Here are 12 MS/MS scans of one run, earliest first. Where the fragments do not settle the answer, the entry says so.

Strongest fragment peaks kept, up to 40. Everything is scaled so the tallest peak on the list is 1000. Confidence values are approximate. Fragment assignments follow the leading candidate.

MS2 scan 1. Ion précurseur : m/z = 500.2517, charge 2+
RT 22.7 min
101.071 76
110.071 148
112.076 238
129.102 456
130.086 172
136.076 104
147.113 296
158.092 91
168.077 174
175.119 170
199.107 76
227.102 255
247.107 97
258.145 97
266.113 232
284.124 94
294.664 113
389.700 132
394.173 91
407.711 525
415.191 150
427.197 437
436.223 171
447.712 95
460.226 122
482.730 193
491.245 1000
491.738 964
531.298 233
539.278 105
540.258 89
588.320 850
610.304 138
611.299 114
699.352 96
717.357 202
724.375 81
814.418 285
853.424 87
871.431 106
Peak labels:
y1: 147.11
y5: 531.30
y6: 588.32
y6²⁺: 294.66
y7: 717.36
y8: 814.42
y8²⁺: 407.71
y9: 871.43
y9²⁺: 436.22
b9²⁺: 427.20
y1-H2O: 129.10
y1-NH3: 130.09
y7-H2O: 699.35
y9-H2O: 853.42
b2-H2O: 168.08
b3-NH3: 266.11
b4-H2O: 394.17
a1: 101.07
a2: 158.09
prec-H2O²⁺: 491.25
prec-NH3²⁺: 491.74
internal PE-CO: 199.11
internal PE: 227.10
internal GPE: 284.12
Interpretation: QGPEGGGNRK (prob. 99%)

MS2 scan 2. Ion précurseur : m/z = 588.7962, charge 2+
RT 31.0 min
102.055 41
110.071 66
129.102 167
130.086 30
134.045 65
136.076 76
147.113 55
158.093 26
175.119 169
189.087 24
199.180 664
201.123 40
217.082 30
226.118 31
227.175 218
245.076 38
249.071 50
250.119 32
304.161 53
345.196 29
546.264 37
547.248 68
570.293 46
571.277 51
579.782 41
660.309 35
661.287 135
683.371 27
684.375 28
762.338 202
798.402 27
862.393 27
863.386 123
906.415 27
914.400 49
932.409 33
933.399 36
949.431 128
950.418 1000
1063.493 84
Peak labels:
y1: 175.12
y2: 304.16
y5: 546.26
y6: 661.29
y7: 762.34
y8: 863.39
y9: 950.42
y10: 1063.49
b2: 227.18
y1-NH3: 158.09
y9-H2O: 932.41
y9-NH3: 933.40
a2: 199.18
internal ST: 189.09
internal IS: 201.12
internal TN[Deamidated]: 217.08
imm E: 102.06
Interpretation: IISTTN[Deamidated]GGQER (prob. 75%) or IISTTNGGQ[Deamidated]ER (prob. 25%)
Same sequence; the site is what is uncertain.

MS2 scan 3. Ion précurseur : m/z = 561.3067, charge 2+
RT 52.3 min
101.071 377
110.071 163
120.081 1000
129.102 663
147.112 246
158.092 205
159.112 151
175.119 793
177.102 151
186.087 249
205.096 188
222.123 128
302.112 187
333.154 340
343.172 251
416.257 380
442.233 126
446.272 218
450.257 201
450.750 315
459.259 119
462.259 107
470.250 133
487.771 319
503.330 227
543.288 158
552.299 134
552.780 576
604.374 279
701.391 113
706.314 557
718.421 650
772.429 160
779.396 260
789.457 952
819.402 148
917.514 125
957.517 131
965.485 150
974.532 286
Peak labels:
y1: 175.12
y4: 503.33
y5: 604.37
y6: 718.42
y7: 789.46
y8: 917.51
y8²⁺: 459.26
y9: 974.53
y9²⁺: 487.77
b2: 205.10
b3: 333.15
b7: 706.31
b8: 819.40
y1-NH3: 158.09
y6-NH3: 701.39
y7-NH3: 772.43
y8-H2O²⁺: 450.26
y8-NH3²⁺: 450.75
y9-NH3: 957.52
a2: 177.10
prec-H2O²⁺: 552.30
internal GQ: 186.09
imm Q: 101.07
imm F: 120.08
Interpretation: FGQANTSLKR (prob. 99%)

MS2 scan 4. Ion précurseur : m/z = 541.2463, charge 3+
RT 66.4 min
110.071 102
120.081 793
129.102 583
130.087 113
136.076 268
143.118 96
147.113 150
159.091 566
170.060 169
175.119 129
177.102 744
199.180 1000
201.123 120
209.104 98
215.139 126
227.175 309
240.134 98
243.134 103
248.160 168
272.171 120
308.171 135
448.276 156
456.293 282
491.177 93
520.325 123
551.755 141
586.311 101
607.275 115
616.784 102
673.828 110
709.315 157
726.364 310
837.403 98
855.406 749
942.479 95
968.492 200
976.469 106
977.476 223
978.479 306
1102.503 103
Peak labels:
y1: 147.11
y4: 586.31
y7: 942.48
y8: 1102.50
y8²⁺: 551.76
y10²⁺: 709.32
y1-H2O: 129.10
y1-NH3: 130.09
y9-H2O²⁺: 607.28
a2: 177.10
imm H: 110.07
imm F: 120.08
imm W: 159.09
Interpretation: GFWEC[Carbamidomethyl]DIQC[Propionamide]HKK (prob. 35%)

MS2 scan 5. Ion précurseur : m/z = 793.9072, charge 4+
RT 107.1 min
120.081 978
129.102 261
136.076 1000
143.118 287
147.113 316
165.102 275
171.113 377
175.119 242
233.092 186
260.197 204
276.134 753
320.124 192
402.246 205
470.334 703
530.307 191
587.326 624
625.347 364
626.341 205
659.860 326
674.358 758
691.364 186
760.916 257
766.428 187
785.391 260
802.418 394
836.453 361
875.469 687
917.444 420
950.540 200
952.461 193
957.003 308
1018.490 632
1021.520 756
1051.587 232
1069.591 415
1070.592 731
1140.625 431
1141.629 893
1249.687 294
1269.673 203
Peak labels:
y1: 175.12
y4: 402.25
y6: 530.31
y7: 587.33
y8: 674.36
y9: 802.42
y10: 917.44
y11: 1018.49
b7: 952.46
b12²⁺: 760.92
b15²⁺: 875.47
b16²⁺: 957.00
b17²⁺: 1021.52
y9-NH3: 785.39
internal GL-CO: 143.12
internal GL: 171.11
imm Y: 136.08
Interpretation: C[Carbamidomethyl]LR[Methyl]EEIHKDLLVTGAYEITDQSGGAGGLR (prob. 10%) or C[Carbamidomethyl]LREE[Methyl]IHKDLLVTGAYEITDQSGGAGGLR (prob. 10%) or C[Carbamidomethyl]LRE[Methyl]EIHKDLLVTGAYEITDQSGGAGGLR (prob. 10%)
Same sequence; the site is what is uncertain.

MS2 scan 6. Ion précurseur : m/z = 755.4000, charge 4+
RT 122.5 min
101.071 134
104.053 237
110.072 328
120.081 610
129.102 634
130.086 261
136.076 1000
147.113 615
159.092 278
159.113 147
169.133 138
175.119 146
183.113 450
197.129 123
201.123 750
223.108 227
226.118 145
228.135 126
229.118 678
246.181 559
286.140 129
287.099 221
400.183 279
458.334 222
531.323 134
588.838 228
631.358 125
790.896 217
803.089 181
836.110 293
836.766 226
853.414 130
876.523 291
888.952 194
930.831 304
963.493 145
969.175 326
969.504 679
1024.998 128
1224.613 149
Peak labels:
y1: 147.11
y2: 246.18
y4: 458.33
y8: 876.52
y9²⁺: 531.32
y10²⁺: 588.84
y14²⁺: 790.90
y16²⁺: 888.95
y21³⁺: 803.09
y22³⁺: 836.11
y25³⁺: 930.83
y26³⁺: 969.18
b2: 229.12
b3: 286.14
b4: 400.18
y1-H2O: 129.10
y1-NH3: 130.09
a2: 201.12
internal PV-CO: 169.13
internal PV: 197.13
internal NL: 228.14
internal DGN: 287.10
imm F: 120.08
imm Y: 136.08
y26³⁺+i: 969.50
Interpretation: IDGNLVIRPYTPVSSDDDK[Carbamidomethyl]GFVDLVVK (prob. 70%)

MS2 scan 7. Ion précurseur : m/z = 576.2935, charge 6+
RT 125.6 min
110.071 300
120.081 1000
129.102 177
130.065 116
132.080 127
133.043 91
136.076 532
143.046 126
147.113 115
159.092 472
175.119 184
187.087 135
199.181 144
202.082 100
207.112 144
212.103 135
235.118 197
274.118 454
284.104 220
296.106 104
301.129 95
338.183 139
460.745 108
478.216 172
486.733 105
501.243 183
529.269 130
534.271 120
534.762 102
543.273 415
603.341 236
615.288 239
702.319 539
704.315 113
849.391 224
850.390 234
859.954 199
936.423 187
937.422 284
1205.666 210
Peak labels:
y1: 147.11
y10: 1205.67
y10²⁺: 603.34
y14²⁺: 859.95
b2: 235.12
b9²⁺: 486.73
b10²⁺: 543.27
y1-H2O: 129.10
b9-NH3²⁺: 478.22
b10-H2O²⁺: 534.27
b10-NH3²⁺: 534.76
internal PN: 212.10
imm H: 110.07
imm F: 120.08
imm C(cam): 133.04
imm Y: 136.08
Interpretation: HPPEN[Deamidated]GKPNILNC[Carbamidomethyl]YVTQFHPPHIEIQMLK (prob. 50%) or HPPENGKPN[Deamidated]ILNC[Carbamidomethyl]YVTQFHPPHIEIQMLK (prob. 5%)
Same sequence; the site is what is uncertain.

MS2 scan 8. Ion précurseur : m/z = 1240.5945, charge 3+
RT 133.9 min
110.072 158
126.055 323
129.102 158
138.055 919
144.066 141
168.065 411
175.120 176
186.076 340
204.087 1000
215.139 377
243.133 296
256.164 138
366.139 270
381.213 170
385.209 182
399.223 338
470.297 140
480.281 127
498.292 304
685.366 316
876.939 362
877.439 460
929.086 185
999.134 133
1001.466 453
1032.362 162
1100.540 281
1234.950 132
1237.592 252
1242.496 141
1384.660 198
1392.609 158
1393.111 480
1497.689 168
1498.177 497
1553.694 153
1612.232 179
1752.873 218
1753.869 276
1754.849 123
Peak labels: nothing assigned
Interpretation: no peptide assigned

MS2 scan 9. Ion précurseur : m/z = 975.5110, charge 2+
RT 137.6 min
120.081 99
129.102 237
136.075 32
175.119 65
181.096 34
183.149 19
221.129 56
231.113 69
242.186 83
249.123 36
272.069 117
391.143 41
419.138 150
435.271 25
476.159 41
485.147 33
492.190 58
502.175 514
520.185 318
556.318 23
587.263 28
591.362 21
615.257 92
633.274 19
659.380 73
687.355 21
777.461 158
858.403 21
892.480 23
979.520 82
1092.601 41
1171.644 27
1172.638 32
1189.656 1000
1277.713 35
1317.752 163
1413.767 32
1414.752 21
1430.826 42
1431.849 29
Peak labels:
y1: 175.12
y3: 435.27
y5: 591.36
y7: 777.46
y8: 892.48
y9: 979.52
y10: 1092.60
y11: 1189.66
y12: 1317.75
y12²⁺: 659.38
y13: 1430.83
b2: 272.07
b3: 419.14
b4: 520.19
b5: 633.27
y11-H2O: 1171.64
y11-NH3: 1172.64
b4-H2O: 502.18
b5-H2O: 615.26
a3: 391.14
a4: 492.19
internal FT-CO: 221.13
internal FT-H2O: 231.11
internal LK: 242.19
internal FT: 249.12
imm F: 120.08
Interpretation: C[Carbamidomethyl]Q[Ammonia-loss]FTLKPISDSVGVFLR (prob. 75%)

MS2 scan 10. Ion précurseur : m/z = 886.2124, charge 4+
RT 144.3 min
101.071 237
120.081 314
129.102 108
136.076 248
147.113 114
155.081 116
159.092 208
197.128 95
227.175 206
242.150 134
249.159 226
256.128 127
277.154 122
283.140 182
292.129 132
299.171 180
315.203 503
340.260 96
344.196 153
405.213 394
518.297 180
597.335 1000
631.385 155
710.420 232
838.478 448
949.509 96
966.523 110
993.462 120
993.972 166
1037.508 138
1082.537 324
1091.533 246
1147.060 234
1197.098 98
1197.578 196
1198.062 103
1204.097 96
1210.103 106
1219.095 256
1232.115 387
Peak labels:
y1: 147.11
y3: 315.20
y6: 597.34
y6²⁺: 299.17
y7: 710.42
y9: 838.48
y19²⁺: 993.46
y21²⁺: 1091.53
y24²⁺: 1219.10
b2: 277.15
b3: 405.21
b4: 518.30
b5: 631.39
y1-H2O: 129.10
y10-NH3: 949.51
a2: 249.16
internal PG: 155.08
internal PV: 197.13
internal LL: 227.18
internal QL: 242.15
internal PGT: 256.13
internal PGQ: 283.14
internal YQ: 292.13
internal LLL: 340.26
internal PVF: 344.20
imm Q: 101.07
imm F: 120.08
imm Y: 136.08
y19²⁺+i: 993.97
Interpretation: LYQLLLFTLPGTPVFSYGDELGLQGALPGQPAK + a calcium ion in place of two protons (+37.947 Da) (site open) (prob. 40%)

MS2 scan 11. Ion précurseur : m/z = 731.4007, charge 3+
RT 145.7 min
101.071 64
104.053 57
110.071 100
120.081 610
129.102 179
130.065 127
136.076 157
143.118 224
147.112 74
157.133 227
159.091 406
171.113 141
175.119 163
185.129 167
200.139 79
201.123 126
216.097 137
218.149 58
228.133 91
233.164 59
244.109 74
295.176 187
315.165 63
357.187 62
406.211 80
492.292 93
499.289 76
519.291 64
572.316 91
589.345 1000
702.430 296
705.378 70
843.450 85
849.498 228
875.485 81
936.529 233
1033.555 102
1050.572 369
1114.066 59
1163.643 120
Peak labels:
y1: 175.12
y4: 492.29
y5: 589.35
y5²⁺: 295.18
y6: 702.43
y7: 849.50
y8: 936.53
y9: 1050.57
b2: 185.13
b5: 499.29
b9: 843.45
y5-NH3: 572.32
y9-NH3: 1033.56
a2: 157.13
internal LG-CO: 143.12
internal LG: 171.11
internal QV-CO: 200.14
internal LS: 201.12
internal SQ: 216.10
internal QV: 228.13
internal GW: 244.11
internal SQV: 315.17
imm Q: 101.07
imm F: 120.08
imm W: 159.09
Interpretation: ALSQVSSLGWLNSFLPGFLR (prob. 99%)

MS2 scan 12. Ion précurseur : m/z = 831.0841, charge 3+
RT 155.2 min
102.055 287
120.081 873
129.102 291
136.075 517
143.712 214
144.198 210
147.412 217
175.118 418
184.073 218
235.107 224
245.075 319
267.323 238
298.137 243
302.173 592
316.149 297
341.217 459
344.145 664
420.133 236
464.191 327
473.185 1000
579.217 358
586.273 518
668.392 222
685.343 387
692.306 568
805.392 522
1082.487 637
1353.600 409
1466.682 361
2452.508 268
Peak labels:
y1: 175.12
y3: 464.19
y4: 579.22
y5: 692.31
y6: 805.39
y8: 1082.49
y11: 1353.60
y12: 1466.68
b2: 245.08
b3: 344.15
b4: 473.19
b5: 586.27
b6: 685.34
a3: 316.15
internal LVQ: 341.22
imm E: 102.06
imm Y: 136.08
Interpretation: [Formyl]-SEVELVQLVIDGVNYLIDC[Carbamidomethyl]ER (prob. 75%) or S[Formyl]EVELVQLVIDGVNYLIDC[Carbamidomethyl]ER (prob. 15%)
Same sequence; the site is what is uncertain.

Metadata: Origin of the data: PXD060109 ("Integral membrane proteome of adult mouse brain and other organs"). The sample is from Mus musculus. Experimental condition: genotype: wild type; material: intestine; extract: integral membrane fraction (carbonate-extracted); time: adult. Proteins were cut into peptides with trypsin.